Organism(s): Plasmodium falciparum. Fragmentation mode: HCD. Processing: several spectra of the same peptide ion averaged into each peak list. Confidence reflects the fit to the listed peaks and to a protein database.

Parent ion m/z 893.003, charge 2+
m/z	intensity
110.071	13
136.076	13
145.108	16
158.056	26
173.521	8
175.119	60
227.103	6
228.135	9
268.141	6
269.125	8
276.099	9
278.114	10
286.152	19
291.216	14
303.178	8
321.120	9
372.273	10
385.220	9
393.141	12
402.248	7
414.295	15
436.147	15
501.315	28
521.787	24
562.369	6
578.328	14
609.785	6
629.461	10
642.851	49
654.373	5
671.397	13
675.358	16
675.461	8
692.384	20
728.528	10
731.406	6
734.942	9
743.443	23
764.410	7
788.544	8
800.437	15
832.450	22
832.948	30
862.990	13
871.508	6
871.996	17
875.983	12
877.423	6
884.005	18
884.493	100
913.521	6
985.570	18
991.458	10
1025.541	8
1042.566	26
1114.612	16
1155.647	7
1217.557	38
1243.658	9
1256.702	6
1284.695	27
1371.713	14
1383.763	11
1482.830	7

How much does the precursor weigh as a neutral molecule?
Neutral mass: 1783.991 Da; formula: (m/z − 1.00728) × 2.

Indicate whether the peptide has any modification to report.
Yes, this peptide has an iTRAQ 4-plex tag on the N-terminus.

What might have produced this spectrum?
[+144.1021]-IRQEEIEIEVVQR
Estimated confidence: secure

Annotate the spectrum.
* 175.12 = y1
* 303.18 = y2
* 402.25 = y3
* 501.32 = y4
* 743.44 = y6
* 985.57 = y8
* 1114.61 = y9
* 1243.66 = y10
* 1371.71 = y11
* 764.41 = y12++
* 414.30 = b2
* 671.40 = b4
* 800.44 = b5
* 913.52 = b6
* 1042.57 = b7
* 521.79 = b7++
* 1155.65 = b8
* 578.33 = b8++
* 1284.70 = b9
* 642.85 = b9++
* 1383.76 = b10
* 692.38 = b10++
* 1482.83 = b11
* 286.15 = y2-NH3
* 385.22 = y3-NH3
* 654.37 = b4-NH3
* 1025.54 = b7-NH3
* 1256.70 = a9
* 884.01 = precursor-H2O++
* 884.49 = precursor-NH3++
* 228.14 = int. VQ
* 145.11 = tag ion